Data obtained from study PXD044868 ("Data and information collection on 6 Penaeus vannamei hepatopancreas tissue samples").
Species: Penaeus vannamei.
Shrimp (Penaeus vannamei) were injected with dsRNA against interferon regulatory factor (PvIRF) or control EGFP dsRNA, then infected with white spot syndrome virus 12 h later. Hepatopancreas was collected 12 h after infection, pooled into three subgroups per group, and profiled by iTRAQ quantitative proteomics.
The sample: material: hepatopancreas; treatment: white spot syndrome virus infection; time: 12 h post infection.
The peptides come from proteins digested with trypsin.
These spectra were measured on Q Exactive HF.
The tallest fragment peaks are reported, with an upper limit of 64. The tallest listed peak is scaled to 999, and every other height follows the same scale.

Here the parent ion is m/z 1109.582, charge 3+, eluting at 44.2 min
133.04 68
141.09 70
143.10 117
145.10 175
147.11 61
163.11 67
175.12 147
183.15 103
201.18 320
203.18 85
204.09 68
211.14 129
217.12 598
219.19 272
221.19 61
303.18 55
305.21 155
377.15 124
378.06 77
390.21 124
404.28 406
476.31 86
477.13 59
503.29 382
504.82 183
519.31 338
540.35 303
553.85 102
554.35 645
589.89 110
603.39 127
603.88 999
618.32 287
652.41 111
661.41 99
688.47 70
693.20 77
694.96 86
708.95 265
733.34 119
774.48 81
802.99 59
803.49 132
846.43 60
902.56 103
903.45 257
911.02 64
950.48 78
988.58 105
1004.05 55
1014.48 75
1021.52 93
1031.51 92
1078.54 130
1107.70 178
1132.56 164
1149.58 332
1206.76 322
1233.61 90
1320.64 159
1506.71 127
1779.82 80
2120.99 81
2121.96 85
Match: (itraq8)-VDK(itraq8)GVVPLMGSEGESTTQGLDDLSQR
Certainty: almost certain, 99%
PTMs: an iTRAQ 8-plex tag on the N-terminus and an iTRAQ 8-plex tag on K3
Elemental formula: C126[13C]14H236N38[15N]2O50S
Matched intensity: 60%
Bond coverage: 23 of 25
Fragment matches: 175.12: y1; 183.15: int. PL-CO; 211.14: int. PL; 303.18: y2; 390.21: y3; 404.28: b1; 476.31: b3(2+); 503.29: y4; 504.82: b4(2+); 519.31: b2; 554.35: b5(2+); 603.88: b6(2+); 618.32: y5; 652.41: b7(2+); 688.47: int. K(itraq8)GVV; 708.95: b8(2+); 733.34: y6; 774.48: b9(2+); 802.99: b10(2+); 846.43: y7; 903.45: y8; 911.02: b12(2+); 1004.05: b14(2+); 1014.48: y9-NH3; 1031.51: y9; 1107.70: b5; 1132.56: y10; 1206.76: b6; 1233.61: y11; 1320.64: y12; 1506.71: y14; 1779.82: y17; 2120.99: y20